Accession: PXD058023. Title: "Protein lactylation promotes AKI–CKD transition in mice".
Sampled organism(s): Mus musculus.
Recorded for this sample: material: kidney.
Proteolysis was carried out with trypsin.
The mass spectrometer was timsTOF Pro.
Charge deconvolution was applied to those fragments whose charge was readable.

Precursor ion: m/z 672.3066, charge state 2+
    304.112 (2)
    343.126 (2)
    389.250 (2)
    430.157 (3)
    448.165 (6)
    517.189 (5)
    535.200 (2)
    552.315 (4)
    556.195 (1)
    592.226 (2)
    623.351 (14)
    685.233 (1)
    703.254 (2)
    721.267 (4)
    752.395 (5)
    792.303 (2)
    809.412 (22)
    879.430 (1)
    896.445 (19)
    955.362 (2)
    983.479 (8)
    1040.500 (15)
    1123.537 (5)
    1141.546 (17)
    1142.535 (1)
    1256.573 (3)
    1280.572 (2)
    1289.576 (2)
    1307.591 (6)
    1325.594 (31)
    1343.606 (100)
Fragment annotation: p+ 1343.61, y6+ 809.41, y7+ 896.45, y10+ 1141.55, y9+ 1040.50, y4+ 623.35, y8+ 983.48, b5+ 448.17, y5+ 752.40, y10-H2O+ 1123.54, b6-H2O+ 517.19, y3+ 552.32, b8+ 721.27, b5-H2O+ 430.16, y11+ 1256.57, b9+ 792.30, b6+ 535.20, b10+ 955.36, y2+ 389.25, b7+ 592.23, b3+ 304.11, b8-H2O+ 703.25, b4-H2O+ 343.13, y7-NH3+ 879.43
Top hit: SDTGSSGEAYK(hib)R (probable)
Modifications: hydroxyisobutyrylation on K11
Calculated monoisotopic mass: 1342.6001 Da
Precursor error: -1.1 ppm
Explained intensity: 85%
Cleavages seen: 10 of 11
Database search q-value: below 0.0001
Protein: Presenilin-associated rhomboid-like protein, mitochondrial (Parl, Q5XJY4)
Species: Mus musculus
Measured neutral mass: 1342.599 Da